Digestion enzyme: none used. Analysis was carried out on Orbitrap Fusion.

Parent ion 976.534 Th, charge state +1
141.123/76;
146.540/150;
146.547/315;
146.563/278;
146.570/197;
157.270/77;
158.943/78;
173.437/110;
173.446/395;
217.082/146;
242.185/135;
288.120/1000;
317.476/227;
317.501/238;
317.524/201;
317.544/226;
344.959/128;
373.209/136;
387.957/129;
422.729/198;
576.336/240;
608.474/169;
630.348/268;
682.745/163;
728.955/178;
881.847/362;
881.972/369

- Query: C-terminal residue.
  Leucine or isoleucine, i.e. L/I.

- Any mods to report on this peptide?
  No reportable modification.

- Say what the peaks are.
  576.336: y5
217.082: b2 +SE
288.120: b3 +A
630.348: b6 +IKT

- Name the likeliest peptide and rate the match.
  SEAIKTSQI
P(correct): 0.95

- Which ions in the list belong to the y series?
  y5.

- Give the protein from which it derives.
  Microtubule-actin cross-linking factor 1, isoforms 1/2/3/4/5 (MACF1, Q9UPN3), residues 1482 to 1490.

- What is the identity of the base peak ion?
  The peak at m/z 288.120 is b3: the first 3 residues (SEA), charge 1+.